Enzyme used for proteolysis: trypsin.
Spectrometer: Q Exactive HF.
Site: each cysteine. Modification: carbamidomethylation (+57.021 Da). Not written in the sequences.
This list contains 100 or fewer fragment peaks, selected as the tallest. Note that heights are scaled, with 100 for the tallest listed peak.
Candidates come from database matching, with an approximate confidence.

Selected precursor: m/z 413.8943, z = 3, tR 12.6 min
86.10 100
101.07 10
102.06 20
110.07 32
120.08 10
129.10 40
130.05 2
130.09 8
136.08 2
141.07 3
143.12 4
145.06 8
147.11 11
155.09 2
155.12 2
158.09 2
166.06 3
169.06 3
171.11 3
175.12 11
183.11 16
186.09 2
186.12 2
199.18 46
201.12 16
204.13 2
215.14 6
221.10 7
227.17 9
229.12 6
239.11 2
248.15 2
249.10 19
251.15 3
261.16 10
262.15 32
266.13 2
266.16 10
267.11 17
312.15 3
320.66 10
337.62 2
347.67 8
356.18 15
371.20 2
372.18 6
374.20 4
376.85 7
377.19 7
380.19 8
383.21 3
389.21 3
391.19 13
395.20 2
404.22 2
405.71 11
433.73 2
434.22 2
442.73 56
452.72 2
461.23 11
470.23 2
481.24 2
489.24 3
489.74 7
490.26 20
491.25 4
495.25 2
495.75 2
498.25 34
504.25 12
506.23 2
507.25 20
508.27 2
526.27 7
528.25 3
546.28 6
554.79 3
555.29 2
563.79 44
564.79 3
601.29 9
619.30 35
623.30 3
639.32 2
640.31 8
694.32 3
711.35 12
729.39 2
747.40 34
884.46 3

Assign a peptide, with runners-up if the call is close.
* LLEHKEVESR	99%

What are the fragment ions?
86.10: imm. L/I, 102.06: imm. E, 110.07: imm. H, 158.09: y1-NH3, 175.12: y1, 199.18: a2, 201.12: int EV-CO, 227.17: b2, 229.12: int EV, 239.11: int EH-CO, 249.10: int EH-H2O, 262.15: y2, 266.16: int HK, 267.11: int EH, 374.20: y6++, 380.19: int LEH, 391.19: y3, 395.20: int EHK, 433.73: y7-H2O++, 434.22: y7-NH3++, 442.73: y7++, 490.26: y4, 498.25: y8-H2O++, 507.25: y8++, 554.79: y9-H2O++, 555.29: y9-NH3++, 563.79: y9++, 601.29: y5-H2O, 619.30: y5, 729.39: y6-H2O, 747.40: y6, 884.46: y7